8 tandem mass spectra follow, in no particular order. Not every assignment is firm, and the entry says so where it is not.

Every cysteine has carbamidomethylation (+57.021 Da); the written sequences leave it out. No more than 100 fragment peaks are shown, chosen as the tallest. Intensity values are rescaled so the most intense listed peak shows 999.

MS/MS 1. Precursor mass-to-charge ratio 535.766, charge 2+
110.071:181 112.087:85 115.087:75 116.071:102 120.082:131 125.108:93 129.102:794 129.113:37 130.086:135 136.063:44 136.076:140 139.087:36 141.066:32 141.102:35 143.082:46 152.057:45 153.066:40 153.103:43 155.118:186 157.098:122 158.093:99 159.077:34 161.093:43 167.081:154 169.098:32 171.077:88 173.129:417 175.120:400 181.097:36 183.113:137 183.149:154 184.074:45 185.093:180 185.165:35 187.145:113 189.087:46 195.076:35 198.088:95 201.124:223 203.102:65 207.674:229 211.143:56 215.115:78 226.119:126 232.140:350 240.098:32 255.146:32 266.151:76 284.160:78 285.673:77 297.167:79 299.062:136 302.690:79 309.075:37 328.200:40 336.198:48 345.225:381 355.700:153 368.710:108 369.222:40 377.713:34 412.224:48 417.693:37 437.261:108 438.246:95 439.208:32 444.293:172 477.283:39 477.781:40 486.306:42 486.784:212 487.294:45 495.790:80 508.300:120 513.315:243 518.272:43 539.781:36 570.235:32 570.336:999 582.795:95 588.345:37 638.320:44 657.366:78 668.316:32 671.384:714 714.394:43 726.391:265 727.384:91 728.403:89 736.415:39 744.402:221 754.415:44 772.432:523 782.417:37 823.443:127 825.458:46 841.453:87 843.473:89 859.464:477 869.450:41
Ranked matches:
  LSTTGS[Phospho]VLGR - 99%
PTMs: phosphorylation on S6; Calculated mass: 1069.5169 Da
Fragment annotation: y_6-H3PO4 (570.34), y_7-H3PO4 (671.38), y_8-H3PO4 (772.43), y_9-H3PO4 (859.46), a_2 (173.13), y_1 (175.12), y_3 (345.23), y_2 (232.14), y_5-H3PO4 (513.32), b_2 (201.12), int. TT-H2O (185.09), y_4 (444.29), b_2-H2O (183.11), y_1-NH3 (158.09), int. ST-H2O (171.08), immonium R-NH3 (112.09), y_2-NH3 (215.12), b_3-H2O (284.16), y_6-H3PO4++ (285.67), int. TT (203.10), y_7-H3PO4++ (336.20), int. ST (189.09), int. ST-CO (161.09), y_3-NH3 (328.20), immonium R (129.11), int. TG (159.08), int. TG-H2O (141.07), y_6 (668.32)

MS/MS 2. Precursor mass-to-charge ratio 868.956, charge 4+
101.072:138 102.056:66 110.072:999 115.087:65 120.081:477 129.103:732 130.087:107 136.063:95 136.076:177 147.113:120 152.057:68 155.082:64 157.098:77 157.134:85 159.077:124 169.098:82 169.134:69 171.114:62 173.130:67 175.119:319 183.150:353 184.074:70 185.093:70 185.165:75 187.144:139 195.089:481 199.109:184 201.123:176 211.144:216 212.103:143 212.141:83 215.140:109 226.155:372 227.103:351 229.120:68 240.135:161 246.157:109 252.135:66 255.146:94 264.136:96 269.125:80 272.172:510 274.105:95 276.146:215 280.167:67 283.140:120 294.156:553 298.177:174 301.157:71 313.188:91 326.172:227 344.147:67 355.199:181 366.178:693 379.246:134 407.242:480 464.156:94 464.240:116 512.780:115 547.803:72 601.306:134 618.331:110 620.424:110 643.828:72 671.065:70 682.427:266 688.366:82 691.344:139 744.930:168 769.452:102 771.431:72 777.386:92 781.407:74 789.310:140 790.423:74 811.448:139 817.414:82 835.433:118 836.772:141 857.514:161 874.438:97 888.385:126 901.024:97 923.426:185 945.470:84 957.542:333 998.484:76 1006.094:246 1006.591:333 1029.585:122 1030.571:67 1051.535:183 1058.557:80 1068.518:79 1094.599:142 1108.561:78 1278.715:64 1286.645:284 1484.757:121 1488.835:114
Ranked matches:
  PGQT[Phospho]PEVVASADLDPLSPKPIALHSTSPTLVPR as its M+2 isotope - 99%
PTMs: phosphorylation on T4; Calculated mass: 3469.7858 Da
Fragment annotation: immonium H (110.07), b_4-H3PO4 (366.18), y_2 (272.17), y_19++ isotope (1006.59), y_9 (957.54), y_1 (175.12), y_6 (682.43), y_19++ (1006.09), int. PEV (326.17), int. PLS (298.18), y_14++ (744.93), y_16++ (857.51), y_10 (1094.60), b_7 (789.31), b_7-H3PO4 (691.34), immonium Q (101.07), b_8 (888.39), b_3 (283.14), y_14 (1488.84), y_7 (769.45), y_17++ (901.02), int. SAD (274.11), a_3 (255.15), b_4 (464.16), int. SPK (313.19), b_8-H3PO4 (790.42), y_10++ (547.80), y_19+++ (671.07), int. DLD (344.15), int. PLS-H2O (280.17), immonium E (102.06), y_12 (1278.72), b_2 (155.08)

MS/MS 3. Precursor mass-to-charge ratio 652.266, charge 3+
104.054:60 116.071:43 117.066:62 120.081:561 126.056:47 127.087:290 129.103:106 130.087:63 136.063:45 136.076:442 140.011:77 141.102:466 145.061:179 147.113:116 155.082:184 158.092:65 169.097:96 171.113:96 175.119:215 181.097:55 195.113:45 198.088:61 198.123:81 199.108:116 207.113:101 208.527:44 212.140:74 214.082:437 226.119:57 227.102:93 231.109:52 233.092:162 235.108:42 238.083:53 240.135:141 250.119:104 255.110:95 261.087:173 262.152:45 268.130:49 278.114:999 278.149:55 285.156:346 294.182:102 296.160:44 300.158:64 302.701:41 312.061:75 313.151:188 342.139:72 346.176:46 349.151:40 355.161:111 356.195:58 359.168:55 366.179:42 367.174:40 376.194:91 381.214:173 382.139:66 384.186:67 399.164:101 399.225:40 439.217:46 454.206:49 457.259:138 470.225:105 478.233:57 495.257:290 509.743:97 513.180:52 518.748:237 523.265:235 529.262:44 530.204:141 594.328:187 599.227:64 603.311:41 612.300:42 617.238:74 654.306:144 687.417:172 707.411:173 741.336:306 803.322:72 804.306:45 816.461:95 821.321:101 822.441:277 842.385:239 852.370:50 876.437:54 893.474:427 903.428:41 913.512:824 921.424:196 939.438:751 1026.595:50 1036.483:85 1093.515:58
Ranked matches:
  SGS[Phospho]QGMSFGPPTSMFNSR - 70%
  S[Phospho]GSQGMSFGPPTSMFNSR - 15%
  SGSQGMS[Phospho]FGPPTSMFNSR - 10%
Fragment annotation for the first candidate: y_8 (939.44), immonium F (120.08), b_3-H3PO4 (214.08), y_6 (741.34), y_7 (842.39), y_9++ (518.75), y_4 (523.27), y_1 (175.12), y_8-H2O (921.42), b_2 (145.06), y_5 (654.31), b_6-H3PO4 (530.20), y_8++ (470.23), b_9-H3PO4 (821.32), b_5-H3PO4 (399.16), y_9-H2O++ (509.74), y_3 (376.19), y_9 (1036.48), b_3 (312.06), b_7-H3PO4 (617.24), b_4-H3PO4 (342.14), y_1-NH3 (158.09), a_2 (117.07), immonium M (104.05), y_10 (1093.52), y_3-NH3 (359.17), int. PPT-H2O (278.15), y_2 (262.15), int. PPT (296.16), int. FNS (349.15)

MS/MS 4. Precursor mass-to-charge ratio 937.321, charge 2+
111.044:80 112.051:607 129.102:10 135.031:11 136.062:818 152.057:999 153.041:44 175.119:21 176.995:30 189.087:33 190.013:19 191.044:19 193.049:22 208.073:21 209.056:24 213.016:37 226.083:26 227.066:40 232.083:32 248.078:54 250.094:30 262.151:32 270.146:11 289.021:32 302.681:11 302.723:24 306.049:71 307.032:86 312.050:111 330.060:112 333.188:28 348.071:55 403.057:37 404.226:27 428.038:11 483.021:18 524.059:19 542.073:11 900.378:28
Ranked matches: none found

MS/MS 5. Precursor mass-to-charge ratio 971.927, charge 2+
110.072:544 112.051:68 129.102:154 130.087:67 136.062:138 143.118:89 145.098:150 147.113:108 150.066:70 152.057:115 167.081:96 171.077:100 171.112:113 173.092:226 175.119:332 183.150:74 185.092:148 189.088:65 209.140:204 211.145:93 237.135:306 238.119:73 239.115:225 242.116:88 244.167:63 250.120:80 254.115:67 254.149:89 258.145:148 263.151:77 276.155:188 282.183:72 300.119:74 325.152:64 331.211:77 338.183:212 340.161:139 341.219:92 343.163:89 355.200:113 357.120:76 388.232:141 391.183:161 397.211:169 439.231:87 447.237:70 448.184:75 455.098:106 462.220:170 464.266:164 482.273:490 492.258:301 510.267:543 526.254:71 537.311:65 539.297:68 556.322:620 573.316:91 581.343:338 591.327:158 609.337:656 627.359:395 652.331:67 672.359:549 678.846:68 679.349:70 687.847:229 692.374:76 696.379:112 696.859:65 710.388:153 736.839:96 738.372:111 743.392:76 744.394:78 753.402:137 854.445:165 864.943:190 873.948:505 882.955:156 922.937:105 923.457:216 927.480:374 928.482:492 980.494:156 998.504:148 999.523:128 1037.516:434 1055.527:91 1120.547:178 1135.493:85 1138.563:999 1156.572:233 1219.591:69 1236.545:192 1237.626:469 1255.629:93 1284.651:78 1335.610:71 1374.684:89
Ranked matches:
  GLTTHVT[Phospho]GGSTGS[Phospho]APAGGVR - 85%
  GLTTHVTGGS[Phospho]TGS[Phospho]APAGGVR - 10%
PTMs: phosphorylation on T7 and phosphorylation on S13; Calculated mass: 1941.8347 Da
Fragment annotation for the first candidate: b_6 (609.34), y_6 (556.32), immonium H (110.07), b_5 (510.27), a_5 (482.27), y_7 (627.36), a_6 (581.34), y_1 (175.12), b_5-H2O (492.26), int. THV (338.18), y_14-H3PO4 (1236.55), y_10-H3PO4 (854.45), b_6-H2O (591.33), y_12-H3PO4 (998.50), y_4 (388.23), int. TTH (340.16), y_9-H3PO4 (753.40), y_12-H3PO4 isotope (999.52), b_4-H2O (355.20), b_2 (171.11), y_8-H3PO4 (696.38), parent-H3PO4++ (922.94), y_16-H3PO4++ (736.84), y_13-H3PO4 (1055.53), b_3-H2O (254.15), a_2 (143.12), int. TTHV (439.23), y_13-H2O (1135.49), y_3 (331.21), b_7-H3PO4 (692.37), y_15-H3PO4 (1335.61), y_6-NH3 (539.30), a_3 (244.17)

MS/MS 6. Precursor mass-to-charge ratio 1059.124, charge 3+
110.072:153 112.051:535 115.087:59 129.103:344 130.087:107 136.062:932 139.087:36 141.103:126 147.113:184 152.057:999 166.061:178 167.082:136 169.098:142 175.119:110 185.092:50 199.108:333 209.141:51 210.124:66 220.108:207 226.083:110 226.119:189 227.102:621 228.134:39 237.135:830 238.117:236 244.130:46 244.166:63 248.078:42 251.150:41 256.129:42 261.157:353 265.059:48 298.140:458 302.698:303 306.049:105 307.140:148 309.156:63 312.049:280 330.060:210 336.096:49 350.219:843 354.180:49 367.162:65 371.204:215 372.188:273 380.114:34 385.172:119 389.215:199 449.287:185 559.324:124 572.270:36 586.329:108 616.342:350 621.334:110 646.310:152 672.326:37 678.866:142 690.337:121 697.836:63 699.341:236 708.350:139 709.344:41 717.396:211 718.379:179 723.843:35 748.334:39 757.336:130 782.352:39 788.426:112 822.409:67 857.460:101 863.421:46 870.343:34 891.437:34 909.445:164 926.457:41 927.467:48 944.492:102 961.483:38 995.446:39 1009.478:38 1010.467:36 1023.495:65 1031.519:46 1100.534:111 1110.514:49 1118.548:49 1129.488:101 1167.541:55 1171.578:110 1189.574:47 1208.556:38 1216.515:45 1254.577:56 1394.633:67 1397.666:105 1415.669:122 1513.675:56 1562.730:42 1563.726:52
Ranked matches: no confident match

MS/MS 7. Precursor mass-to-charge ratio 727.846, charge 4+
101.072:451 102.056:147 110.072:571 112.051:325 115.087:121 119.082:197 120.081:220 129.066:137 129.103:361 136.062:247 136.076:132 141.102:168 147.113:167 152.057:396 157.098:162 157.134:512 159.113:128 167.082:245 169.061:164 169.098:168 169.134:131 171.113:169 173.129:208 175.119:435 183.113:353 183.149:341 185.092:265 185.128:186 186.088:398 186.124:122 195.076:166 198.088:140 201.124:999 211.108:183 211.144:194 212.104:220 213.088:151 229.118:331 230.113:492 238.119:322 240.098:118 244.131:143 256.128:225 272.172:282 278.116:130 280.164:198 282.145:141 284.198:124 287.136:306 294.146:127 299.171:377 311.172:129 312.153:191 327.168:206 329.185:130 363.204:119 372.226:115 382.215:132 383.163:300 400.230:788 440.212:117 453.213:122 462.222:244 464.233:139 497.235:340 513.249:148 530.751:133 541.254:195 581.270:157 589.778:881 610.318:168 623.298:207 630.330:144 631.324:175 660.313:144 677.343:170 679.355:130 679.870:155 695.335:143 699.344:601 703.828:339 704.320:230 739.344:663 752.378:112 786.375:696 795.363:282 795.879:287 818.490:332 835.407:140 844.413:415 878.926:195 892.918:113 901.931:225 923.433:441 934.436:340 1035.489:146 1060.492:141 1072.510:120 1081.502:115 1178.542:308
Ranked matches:
  EVTQGLIGQQS[Phospho]PIASTSAHHSPSDQPR - 95%
  EVT[Phospho]QGLIGQQSPIASTSAHHSPSDQPR - 5%
PTMs: phosphorylation on S11; Calculated mass: 2907.3512 Da
Fragment annotation for the first candidate: a_2 (201.12), y_3 (400.23), y_7 (786.38), y_14++ (739.34), y_6 (699.34), immonium H (110.07), immonium Q (101.07), y_8 (923.43), y_1 (175.12), y_16++ (844.41), int. QGL (299.17), b_5-H2O (497.24), y_13++ (703.83), b_2 (229.12), int. TQG (287.14), y_15++ (795.88), y_2 (272.17), y_8++ (462.22), y_19+++ (704.32), y_17-H3PO4++ (878.93), b_3-H2O (312.15), b_2-H2O (211.11), b_6-H2O (610.32), a_1 (102.06), y_20-H3PO4++ (1035.49), y_12++ (660.31), y_9 (1060.49), y_16-H2O++ (835.41), y_9++ (530.75), y_3-H2O (382.22), int. VTQ (329.19), int. VTQ-H2O (311.17), int. GLI (284.20), y_8-H2O++ (453.21), b_4-H2O (440.21)

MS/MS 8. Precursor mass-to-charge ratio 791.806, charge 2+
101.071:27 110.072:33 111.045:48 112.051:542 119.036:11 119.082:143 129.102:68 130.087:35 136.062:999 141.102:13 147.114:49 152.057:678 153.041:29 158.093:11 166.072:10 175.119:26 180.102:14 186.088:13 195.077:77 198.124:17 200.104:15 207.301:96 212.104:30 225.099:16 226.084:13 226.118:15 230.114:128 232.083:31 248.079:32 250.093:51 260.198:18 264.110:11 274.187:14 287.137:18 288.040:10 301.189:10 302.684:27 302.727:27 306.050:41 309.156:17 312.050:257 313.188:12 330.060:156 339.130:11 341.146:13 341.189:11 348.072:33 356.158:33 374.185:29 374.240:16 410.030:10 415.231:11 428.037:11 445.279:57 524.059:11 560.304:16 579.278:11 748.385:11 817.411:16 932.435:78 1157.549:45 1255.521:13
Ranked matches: unknown

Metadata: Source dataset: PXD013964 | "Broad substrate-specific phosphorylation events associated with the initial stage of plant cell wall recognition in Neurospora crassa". The sample was obtained from Neurospora crassa. The instrument was Q Exactive.